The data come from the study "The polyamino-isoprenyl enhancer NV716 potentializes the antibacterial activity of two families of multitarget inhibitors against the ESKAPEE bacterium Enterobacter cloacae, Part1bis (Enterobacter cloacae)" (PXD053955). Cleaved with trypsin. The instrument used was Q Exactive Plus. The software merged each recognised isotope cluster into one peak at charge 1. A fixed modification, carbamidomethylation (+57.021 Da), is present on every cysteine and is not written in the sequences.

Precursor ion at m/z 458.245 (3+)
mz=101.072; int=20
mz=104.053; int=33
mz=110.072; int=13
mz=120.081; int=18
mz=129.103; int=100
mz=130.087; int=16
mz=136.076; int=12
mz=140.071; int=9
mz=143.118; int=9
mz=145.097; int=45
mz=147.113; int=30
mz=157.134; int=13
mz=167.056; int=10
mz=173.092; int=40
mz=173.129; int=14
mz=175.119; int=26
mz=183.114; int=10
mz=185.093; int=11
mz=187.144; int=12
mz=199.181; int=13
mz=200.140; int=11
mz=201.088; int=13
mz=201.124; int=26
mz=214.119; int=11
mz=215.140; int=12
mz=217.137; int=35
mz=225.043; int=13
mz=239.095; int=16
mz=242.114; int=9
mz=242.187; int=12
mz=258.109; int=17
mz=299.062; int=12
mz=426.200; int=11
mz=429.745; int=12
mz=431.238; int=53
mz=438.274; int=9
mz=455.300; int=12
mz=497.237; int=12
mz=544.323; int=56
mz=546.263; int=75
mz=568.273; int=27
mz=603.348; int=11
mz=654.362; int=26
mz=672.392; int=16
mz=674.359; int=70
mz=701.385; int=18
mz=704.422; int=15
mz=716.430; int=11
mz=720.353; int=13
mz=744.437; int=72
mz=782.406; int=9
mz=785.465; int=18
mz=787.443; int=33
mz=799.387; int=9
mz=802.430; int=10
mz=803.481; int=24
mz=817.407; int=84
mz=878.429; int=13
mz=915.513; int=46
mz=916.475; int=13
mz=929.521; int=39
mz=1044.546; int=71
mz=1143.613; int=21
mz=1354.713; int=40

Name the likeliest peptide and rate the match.
QTVDAALKDAQGR
Reliability: 0.99

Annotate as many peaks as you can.
y5 (546.26), y10 (1044.55), y6 (674.36), y4 (431.24), y9 (929.52), y7 (787.44), b6-H2O (568.27), y1 (175.12), y11 (1143.61), a1 (101.07), internal-DAA (258.11), y8²⁺ (429.75), b5-H2O (497.24), b4-H2O (426.20)